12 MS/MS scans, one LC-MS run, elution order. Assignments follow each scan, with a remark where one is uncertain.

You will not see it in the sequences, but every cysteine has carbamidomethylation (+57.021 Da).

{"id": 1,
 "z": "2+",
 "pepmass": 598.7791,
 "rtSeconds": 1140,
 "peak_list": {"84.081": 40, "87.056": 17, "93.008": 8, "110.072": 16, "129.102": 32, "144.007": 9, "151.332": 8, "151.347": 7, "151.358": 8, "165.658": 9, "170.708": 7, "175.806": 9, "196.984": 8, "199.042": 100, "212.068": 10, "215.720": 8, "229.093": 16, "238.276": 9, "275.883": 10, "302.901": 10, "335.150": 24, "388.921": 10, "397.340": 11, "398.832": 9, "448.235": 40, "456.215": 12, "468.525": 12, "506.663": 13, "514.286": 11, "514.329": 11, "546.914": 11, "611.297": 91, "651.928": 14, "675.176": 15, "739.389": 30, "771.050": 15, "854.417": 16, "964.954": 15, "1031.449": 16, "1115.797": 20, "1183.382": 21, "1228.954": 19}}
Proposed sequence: NNNDKYICR (confident)
Calculated monoisotopic mass: 1195.5404 Da
Precursor mass error: +2.7 ppm
Intensity explained: 37%
Marked peaks:
mz,ion
84.081,immonium K-NH3
87.056,a1
212.068,b2-NH3
229.093,b2
335.150,y2
448.235,y3
611.297,y4
739.389,y5
854.417,y6

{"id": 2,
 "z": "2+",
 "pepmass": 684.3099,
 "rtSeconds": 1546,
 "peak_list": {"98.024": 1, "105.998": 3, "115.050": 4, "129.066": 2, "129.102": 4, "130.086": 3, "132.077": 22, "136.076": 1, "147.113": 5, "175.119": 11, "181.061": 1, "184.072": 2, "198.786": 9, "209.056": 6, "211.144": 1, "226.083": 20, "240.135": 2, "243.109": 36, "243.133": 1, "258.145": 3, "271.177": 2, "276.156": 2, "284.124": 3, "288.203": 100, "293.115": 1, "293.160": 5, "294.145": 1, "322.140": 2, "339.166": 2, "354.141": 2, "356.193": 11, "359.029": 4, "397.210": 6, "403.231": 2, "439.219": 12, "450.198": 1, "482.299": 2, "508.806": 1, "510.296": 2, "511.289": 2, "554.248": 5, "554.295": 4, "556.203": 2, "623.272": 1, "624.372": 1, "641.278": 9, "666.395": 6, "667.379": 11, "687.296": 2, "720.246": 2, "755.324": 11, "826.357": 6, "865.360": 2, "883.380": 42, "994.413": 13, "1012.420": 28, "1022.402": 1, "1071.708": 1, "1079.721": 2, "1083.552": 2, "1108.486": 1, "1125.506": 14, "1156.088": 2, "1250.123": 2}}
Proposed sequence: NQLEGANSDYEK (confident)
Calculated monoisotopic mass: 1366.6001 Da
Precursor mass error: +3.8 ppm
Intensity explained: 50%
Marked peaks:
mz,ion
129.066,internal GA
129.102,y1-H2O
130.086,y1-NH3
136.076,immonium Y
147.113,y1
226.083,b2-NH3
243.109,b2
243.133,internal LE
258.145,y2-H2O
276.156,y2
293.115,internal YE
339.166,b3-NH3
356.193,b3
439.219,y3
554.248,y4
623.272,y5-H2O
641.278,y5
755.324,y6
826.357,y7
883.380,y8
994.413,y9-H2O
1012.420,y9
1108.486,y10-NH3
1125.506,y10

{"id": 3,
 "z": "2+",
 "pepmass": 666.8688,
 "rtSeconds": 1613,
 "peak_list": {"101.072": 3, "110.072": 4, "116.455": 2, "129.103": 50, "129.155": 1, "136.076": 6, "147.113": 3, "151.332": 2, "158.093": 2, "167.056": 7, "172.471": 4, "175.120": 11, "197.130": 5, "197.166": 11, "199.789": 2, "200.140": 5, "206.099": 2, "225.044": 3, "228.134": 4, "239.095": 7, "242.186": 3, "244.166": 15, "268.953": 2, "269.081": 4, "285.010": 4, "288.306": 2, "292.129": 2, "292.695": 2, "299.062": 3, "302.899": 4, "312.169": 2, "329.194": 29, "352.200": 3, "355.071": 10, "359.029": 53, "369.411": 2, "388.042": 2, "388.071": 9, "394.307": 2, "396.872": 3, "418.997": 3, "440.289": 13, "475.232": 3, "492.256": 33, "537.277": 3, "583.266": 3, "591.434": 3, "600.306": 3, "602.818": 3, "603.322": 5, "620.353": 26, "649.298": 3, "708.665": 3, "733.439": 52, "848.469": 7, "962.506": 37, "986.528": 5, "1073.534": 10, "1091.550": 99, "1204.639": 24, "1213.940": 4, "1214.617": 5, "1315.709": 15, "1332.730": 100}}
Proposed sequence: KIENDLKYPGR (confident)
Calculated monoisotopic mass: 1331.7197 Da
Precursor mass error: +2.5 ppm
Intensity explained: 62%
Marked peaks:
mz,ion
136.076,immonium Y
158.093,y1-NH3
175.120,y1
242.186,b2
312.169,y3-NH3
329.194,y3
475.232,y4-NH3
492.256,y4
537.277,y9-H2O++
583.266,b5-NH3
600.306,b5
602.818,y10++
603.322,y5-NH3
620.353,y5
733.439,y6
848.469,y7
962.506,y8
986.528,b8-H2O
1073.534,y9-H2O
1091.550,y9
1204.639,y10
1332.730,parent

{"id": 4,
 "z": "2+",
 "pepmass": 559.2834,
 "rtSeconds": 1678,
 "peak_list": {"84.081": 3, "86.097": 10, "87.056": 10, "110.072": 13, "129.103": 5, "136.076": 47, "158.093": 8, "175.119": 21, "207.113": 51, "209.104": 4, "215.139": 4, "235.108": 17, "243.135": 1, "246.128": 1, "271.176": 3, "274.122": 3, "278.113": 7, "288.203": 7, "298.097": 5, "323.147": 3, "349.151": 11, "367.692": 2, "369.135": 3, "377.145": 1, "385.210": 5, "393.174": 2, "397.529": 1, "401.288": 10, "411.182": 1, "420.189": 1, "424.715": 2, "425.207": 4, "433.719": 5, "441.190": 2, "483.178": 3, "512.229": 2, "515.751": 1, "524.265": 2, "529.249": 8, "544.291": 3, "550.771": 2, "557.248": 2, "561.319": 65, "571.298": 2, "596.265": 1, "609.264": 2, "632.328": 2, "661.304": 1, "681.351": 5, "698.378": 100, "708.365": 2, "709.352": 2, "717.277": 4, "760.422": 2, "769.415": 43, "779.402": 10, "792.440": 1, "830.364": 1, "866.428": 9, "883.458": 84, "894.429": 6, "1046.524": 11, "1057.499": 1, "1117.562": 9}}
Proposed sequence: AYNAHCILR (confident)
Calculated monoisotopic mass: 1116.5498 Da
Precursor mass error: +2.1 ppm
Intensity explained: 91%
Marked peaks:
mz,ion
86.097,immonium L/I
87.056,immonium N
110.072,immonium H
136.076,immonium Y
158.093,y1-NH3
175.119,y1
207.113,a2
209.104,internal AH
235.108,b2
246.128,internal CI-CO
271.176,y2-NH3
274.122,internal CI
278.113,internal YN
288.203,y2
298.097,internal HC
323.147,internal NAH
349.151,b3
369.135,internal AHC
385.210,y6++
401.288,y3
411.182,internal HCI
420.189,b4
433.719,y7-NH3++
483.178,internal NAHC
524.265,internal HCIL
529.249,a5
544.291,y4-NH3
550.771,parent-NH3++
557.248,b5
561.319,y4
681.351,y5-NH3
698.378,y5
717.277,b6
769.415,y6
830.364,b7
866.428,y7-NH3
883.458,y7
1046.524,y8
1117.562,parent

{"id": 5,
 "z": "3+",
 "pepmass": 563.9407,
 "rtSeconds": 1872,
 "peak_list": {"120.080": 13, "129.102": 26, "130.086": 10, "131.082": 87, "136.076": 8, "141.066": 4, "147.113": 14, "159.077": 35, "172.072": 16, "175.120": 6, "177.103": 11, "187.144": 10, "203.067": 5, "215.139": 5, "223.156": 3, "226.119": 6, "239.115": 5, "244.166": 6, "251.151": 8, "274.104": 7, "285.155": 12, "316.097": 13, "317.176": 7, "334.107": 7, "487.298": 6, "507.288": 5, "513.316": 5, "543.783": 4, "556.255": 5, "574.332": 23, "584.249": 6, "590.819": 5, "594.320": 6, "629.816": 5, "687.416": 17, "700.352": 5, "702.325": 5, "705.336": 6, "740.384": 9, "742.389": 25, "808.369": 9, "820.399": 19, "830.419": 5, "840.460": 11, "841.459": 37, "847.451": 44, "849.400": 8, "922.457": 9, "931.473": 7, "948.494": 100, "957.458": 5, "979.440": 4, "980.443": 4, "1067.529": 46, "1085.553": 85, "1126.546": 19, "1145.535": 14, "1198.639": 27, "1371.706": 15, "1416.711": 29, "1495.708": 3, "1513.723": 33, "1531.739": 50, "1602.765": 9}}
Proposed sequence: SADSMLHTCLSSRPK (confident)
Calculated monoisotopic mass: 1688.7974 Da
Precursor mass error: +1.7 ppm
Intensity explained: 64%
Marked peaks:
mz,ion
129.102,y1-H2O
130.086,y1-NH3
131.082,a2
141.066,b2-H2O
147.113,y1
159.077,b2
203.067,internal DS
223.156,internal LH-CO
239.115,internal HT
244.166,y2
251.151,internal LH
274.104,b3
316.097,internal DSM-H2O
334.107,internal DSM
487.298,y4
574.332,y5
590.819,y10-H2O++
687.416,y6
700.352,y12-NH3++
830.419,y7-NH3
847.451,y7
931.473,y8-NH3
948.494,y8
1085.553,y9
1198.639,y10
1416.711,y12
1513.723,y13-H2O
1531.739,y13
1602.765,y14

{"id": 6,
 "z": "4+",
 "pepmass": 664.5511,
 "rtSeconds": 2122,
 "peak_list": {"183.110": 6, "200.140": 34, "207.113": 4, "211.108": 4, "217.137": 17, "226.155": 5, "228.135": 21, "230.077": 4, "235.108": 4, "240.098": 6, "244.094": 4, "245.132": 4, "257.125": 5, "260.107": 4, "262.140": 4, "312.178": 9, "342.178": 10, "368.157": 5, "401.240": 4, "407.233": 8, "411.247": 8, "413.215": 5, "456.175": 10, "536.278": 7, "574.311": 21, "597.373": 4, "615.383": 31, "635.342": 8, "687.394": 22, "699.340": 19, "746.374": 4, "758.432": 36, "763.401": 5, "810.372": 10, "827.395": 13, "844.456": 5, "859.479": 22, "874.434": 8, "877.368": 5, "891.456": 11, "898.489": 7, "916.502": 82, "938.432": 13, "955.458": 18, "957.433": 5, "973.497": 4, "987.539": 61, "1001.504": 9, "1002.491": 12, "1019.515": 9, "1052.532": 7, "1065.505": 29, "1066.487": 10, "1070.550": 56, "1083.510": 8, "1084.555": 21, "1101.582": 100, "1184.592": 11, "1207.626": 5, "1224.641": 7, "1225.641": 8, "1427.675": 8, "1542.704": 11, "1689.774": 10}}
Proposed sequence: LSSFGNSDSAFDNENPENDPKKDK (fairly confident)
Calculated monoisotopic mass: 2654.1732 Da
Precursor mass error: +0.8 ppm
Intensity explained: 17%
Marked peaks:
mz,ion
262.140,y2
597.373,y5-H2O
615.383,y5
844.456,y7
877.368,b9-H2O
973.497,y8
1052.532,y9-H2O
1070.550,y9
1184.592,y10
1427.675,y12
1542.704,y13
1689.774,y14
Looks chimeric with: LMQQQYEM[Oxidation]LK, 2+, precursor 664.33. Ions: b2 245.132, y3 407.233, y4 536.278, y5 699.340, y6 827.395, y7 955.458, y8 1083.510

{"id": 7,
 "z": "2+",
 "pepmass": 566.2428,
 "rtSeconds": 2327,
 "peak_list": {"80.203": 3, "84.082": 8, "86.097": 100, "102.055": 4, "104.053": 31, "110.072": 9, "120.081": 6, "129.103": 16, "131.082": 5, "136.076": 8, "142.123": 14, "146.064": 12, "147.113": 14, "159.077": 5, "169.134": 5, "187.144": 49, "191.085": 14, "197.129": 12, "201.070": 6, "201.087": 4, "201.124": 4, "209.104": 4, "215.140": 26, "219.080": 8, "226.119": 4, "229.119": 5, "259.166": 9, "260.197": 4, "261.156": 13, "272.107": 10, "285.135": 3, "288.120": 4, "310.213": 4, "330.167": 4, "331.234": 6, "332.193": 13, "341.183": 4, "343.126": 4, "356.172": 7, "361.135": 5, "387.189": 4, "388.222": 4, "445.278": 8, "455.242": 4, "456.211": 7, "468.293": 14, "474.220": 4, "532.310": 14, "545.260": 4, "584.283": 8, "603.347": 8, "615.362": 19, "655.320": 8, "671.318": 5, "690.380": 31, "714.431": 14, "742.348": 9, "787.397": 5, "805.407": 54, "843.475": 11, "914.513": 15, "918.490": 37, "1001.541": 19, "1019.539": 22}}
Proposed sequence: NEMWSYSSK (tentative)
Marked peaks:
mz,ion
84.082,immonium K-NH3
102.055,immonium E
104.053,immonium M
129.103,y1-H2O
136.076,immonium Y
147.113,y1
Looks chimeric with: ITIDSASLANK, 2+, precursor 566.81. Ions: b2 215.140, y2 261.156, y3 332.193, y4 445.278, y5 532.310, y6 603.347, y7 690.380, y8 805.407, y9 918.490, y10 1019.539

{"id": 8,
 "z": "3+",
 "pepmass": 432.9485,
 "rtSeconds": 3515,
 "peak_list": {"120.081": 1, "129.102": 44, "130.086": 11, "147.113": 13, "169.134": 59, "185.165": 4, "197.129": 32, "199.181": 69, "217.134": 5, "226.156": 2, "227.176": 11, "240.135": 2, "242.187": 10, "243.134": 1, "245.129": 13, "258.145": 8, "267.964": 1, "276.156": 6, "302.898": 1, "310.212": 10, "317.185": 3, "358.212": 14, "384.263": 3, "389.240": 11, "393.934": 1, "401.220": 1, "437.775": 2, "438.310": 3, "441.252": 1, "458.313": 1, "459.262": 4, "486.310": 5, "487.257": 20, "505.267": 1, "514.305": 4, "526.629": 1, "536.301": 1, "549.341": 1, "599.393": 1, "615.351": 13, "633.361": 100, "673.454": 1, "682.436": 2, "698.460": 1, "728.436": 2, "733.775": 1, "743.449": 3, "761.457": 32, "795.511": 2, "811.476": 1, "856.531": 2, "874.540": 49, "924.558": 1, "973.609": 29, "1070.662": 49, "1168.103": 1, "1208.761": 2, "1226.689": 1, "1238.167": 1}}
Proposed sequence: IIPVLKPFLEK (confident)
Calculated monoisotopic mass: 1295.8217 Da
Precursor mass error: +1.5 ppm
Intensity explained: 93%
Marked peaks:
mz,ion
120.081,immonium F
129.102,y1-H2O
130.086,y1-NH3
147.113,y1
169.134,internal PV-CO
197.129,internal PV
199.181,a2
217.134,internal PF-CO
226.156,internal KP
227.176,b2
242.187,internal LK
243.134,internal LE
245.129,internal PF
258.145,y2-H2O
276.156,y2
310.212,internal IPV
317.185,y5++
358.212,internal PFL
389.240,y3
437.775,y7++
438.310,internal PVLK
486.310,internal LKPF
487.257,internal PFLE
615.351,y5-H2O
633.361,y5
743.449,y6-H2O
761.457,y6
856.531,y7-H2O
874.540,y7
973.609,y8
1070.662,y9

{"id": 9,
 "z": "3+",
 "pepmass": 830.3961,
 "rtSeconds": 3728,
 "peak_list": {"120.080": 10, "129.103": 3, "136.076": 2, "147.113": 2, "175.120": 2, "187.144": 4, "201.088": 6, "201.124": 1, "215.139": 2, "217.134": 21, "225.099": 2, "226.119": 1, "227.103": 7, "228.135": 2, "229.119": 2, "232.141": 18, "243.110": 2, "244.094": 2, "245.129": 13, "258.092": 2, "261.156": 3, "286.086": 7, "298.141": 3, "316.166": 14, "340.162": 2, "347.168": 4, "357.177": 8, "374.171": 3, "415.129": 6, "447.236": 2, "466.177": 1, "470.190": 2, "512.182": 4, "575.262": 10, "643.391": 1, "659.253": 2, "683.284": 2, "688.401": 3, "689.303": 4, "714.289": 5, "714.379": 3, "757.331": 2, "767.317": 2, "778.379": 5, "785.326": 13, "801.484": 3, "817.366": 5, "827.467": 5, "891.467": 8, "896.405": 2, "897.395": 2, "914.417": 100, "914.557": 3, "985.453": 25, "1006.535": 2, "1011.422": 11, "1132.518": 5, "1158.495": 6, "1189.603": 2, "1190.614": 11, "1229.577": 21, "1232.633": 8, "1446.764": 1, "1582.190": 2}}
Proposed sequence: HSAMTADAPEFVQNVLGEM[Oxidation]ALNK (fairly confident)
Calculated monoisotopic mass: 2488.1726 Da
Precursor mass error: -2.5 ppm
Intensity explained: 20%
Marked peaks:
mz,ion
120.080,immonium F
129.103,y1-H2O
147.113,y1
225.099,b2
261.156,y2
714.289,b7
714.379,y7-CH4SO
757.331,a8
767.317,b8-H2O
778.379,y7
785.326,b8
827.467,y8-CH4SO
891.467,y8
1011.422,b10
1158.495,b11
1232.633,y11

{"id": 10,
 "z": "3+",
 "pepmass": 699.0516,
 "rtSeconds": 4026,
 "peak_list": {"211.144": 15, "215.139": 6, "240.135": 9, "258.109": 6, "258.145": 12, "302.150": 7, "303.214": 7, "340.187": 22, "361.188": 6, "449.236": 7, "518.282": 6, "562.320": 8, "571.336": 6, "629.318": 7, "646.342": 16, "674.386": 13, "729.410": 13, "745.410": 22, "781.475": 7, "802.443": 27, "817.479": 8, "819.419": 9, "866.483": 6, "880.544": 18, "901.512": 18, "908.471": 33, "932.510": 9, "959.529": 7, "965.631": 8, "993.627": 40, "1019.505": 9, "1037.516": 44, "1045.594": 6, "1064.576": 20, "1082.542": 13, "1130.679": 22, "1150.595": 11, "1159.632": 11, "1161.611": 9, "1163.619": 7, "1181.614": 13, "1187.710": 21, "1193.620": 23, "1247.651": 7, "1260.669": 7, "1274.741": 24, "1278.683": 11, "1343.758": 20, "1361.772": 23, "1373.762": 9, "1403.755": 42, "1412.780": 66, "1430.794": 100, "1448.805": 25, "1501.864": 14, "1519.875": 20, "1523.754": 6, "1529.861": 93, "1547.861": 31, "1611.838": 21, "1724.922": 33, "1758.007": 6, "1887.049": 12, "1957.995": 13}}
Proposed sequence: GVTIISVEHNLDAALLNSTK (fairly confident)
Calculated monoisotopic mass: 2094.1321 Da
Precursor mass error: +0.4 ppm
Intensity explained: 12%
Marked peaks:
mz,ion
240.135,b3-H2O
258.145,b3
449.236,y4
562.320,y5
729.410,y7-NH3
817.479,y8
932.510,y9
1045.594,y10
1159.632,y11
1260.669,b12-H2O
1611.838,y15
1724.922,y16
Looks chimeric with: RIPGFPIVLHGSSSVPIEYVQEIEK, 4+, precursor 699.39. Ions: y4 518.282, b5 571.336, y5 646.342, y6 745.410, b7 781.475, b8 880.544, y7 908.471, b9 993.627, y8 1037.516, b10 1130.679, y9 1150.595, b11 1187.710, y10 1247.651, b12 1274.741, b13 1361.772, b14 1448.805, b17 1758.007, b18 1887.049

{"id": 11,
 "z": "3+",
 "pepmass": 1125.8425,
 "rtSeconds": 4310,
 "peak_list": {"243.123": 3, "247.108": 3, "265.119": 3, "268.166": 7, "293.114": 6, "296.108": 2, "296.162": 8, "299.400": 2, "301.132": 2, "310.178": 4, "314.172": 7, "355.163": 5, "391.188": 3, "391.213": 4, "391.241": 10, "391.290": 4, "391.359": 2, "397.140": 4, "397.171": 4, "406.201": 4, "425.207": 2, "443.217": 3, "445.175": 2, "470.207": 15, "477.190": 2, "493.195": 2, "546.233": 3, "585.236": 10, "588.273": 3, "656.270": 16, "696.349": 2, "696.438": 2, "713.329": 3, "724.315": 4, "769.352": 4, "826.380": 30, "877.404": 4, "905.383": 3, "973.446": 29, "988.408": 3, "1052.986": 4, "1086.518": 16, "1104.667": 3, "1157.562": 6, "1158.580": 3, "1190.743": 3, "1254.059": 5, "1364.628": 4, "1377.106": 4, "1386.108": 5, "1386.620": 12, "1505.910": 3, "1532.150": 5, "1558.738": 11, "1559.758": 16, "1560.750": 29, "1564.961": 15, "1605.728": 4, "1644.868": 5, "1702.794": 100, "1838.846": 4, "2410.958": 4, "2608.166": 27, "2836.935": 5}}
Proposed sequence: EAIEYYTECLTYHPGNNYALFGLADCYK (fairly confident)
Calculated monoisotopic mass: 3374.4900 Da
Precursor mass error: +4.6 ppm
Intensity explained: 54%
Marked peaks:
mz,ion
247.108,internal YT-H2O
265.119,internal YT
293.114,internal EY
296.162,b3-H2O
301.132,internal YH
310.178,y2
314.172,b3
406.201,internal IEY
425.207,b4-H2O
443.217,b4
470.207,y3
546.233,internal PGNNY
585.236,y4
588.273,b5-H2O
656.270,y5
769.352,b6
826.380,y7
905.383,b15-H2O++
973.446,y8
1086.518,y9
1157.562,y10
1377.106,y23-NH3++
1605.728,y14
1702.794,y15

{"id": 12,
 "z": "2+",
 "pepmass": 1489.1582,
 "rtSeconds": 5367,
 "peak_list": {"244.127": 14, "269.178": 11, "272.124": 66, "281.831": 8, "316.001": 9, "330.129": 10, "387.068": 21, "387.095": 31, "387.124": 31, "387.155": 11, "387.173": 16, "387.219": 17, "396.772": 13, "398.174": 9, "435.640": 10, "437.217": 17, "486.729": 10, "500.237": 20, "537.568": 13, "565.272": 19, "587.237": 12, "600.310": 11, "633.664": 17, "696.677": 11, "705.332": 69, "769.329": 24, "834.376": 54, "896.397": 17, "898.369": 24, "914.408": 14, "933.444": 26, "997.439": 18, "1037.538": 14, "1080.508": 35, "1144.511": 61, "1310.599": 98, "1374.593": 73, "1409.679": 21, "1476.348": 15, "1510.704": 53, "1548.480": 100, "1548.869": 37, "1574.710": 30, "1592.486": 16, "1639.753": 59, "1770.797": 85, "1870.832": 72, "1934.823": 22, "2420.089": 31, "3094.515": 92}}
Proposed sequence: DGVIDVDEAQTMETVTEFVEGM[Oxidation]QFDR (fairly confident)
Calculated monoisotopic mass: 2976.3005 Da
Precursor mass error: +0.5 ppm
Intensity explained: 56%
Marked peaks:
mz,ion
244.127,a3
272.124,b3
330.129,internal DVD
437.217,y3
500.237,b5
565.272,y4
705.332,y6-CH4SO
769.329,y6
834.376,y7-CH4SO
896.397,b9-H2O
898.369,y7
914.408,b9
933.444,y8-CH4SO
997.439,y8
1080.508,y9-CH4SO
1144.511,y9
1310.599,y11-CH4SO
1374.593,y11
1510.704,y13-CH4SO
1574.710,y13
1639.753,y14-CH4SO
1770.797,y15-CH4SO

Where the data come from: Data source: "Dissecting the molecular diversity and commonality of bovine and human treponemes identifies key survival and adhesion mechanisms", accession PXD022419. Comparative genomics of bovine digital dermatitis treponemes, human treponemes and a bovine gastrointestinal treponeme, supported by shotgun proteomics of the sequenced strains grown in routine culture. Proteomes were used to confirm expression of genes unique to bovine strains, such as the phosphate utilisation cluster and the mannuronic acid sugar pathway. Sample conditions: organism: Treponema phagedenis; material: cell pellet. Digestion of the proteins employed trypsin. Run on Q Exactive.